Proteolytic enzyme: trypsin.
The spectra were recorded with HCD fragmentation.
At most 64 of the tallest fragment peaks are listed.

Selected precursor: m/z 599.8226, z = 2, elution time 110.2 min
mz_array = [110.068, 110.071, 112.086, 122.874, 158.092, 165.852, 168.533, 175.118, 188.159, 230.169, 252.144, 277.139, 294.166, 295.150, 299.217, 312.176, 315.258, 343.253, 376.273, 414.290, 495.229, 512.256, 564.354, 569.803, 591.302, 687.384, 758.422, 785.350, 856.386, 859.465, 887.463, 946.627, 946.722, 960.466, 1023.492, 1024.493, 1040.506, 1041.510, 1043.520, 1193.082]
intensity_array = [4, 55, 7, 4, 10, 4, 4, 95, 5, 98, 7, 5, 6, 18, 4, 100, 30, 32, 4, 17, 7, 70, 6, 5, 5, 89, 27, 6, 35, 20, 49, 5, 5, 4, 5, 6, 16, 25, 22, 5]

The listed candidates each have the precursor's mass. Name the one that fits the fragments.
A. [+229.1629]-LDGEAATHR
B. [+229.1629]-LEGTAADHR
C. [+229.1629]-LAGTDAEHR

Choice C, [+229.1629]-LAGTDAEHR. Matched b and y ions by option: 5 for A, 5 for B and 10 for C.

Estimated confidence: very strong, 99%
Fragment ions: y1 (175.12), y2 (312.18), y4 (512.26), y7 (785.35), y8 (856.39), b1 (343.25), b2 (414.29), b5 (687.38), b6 (758.42), b7 (887.46), y1-NH3 (158.09), y2-H2O (294.17), y2-NH3 (295.15), y4-NH3 (495.23), a1 (315.26), a7 (859.47), p-NH3(2+) (591.30), immonium H (110.07), immonium R-NH3 (112.09), cleaved tag (230.17)